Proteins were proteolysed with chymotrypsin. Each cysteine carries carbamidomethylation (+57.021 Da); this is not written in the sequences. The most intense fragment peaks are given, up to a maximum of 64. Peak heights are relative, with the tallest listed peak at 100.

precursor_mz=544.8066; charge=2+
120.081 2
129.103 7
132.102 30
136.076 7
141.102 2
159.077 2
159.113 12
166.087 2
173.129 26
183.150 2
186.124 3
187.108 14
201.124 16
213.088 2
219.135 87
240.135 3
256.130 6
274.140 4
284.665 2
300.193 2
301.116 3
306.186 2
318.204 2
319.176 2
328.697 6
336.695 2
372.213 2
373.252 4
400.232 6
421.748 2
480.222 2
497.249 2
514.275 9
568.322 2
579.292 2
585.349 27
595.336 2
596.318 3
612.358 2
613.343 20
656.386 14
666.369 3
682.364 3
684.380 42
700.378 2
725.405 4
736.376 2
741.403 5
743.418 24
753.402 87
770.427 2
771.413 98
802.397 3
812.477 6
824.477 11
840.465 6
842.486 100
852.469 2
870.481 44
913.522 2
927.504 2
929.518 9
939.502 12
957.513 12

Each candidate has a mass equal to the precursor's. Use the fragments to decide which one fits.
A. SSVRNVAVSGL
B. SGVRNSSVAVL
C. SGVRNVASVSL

Option C. Matched b and y ion counts: 3 for A, 4 for B and 10 for C.

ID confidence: 0.99
Fragment annotation: 842.486 a9; 771.413 b8; 219.135 y2; 753.402 b8-H2O; 870.481 b9; 684.380 b7; 132.102 y1; 585.349 a6; 743.418 a8; 613.343 b6; 201.124 y2-H2O; 187.108 internal-SV; 656.386 a7; 159.113 internal-SV-CO; 939.502 b10-H2O; 957.513 b10; 514.275 b5; 929.518 a10; 256.130 internal-SVS-H2O; 400.232 b4; 274.140 internal-SVS; 666.369 b7-H2O; 596.318 b6-NH3; 852.469 b9-H2O; 300.193 y3-H2O; 595.336 b6-H2O; 159.077 internal-AS; 497.249 b5-NH3; 318.204 y3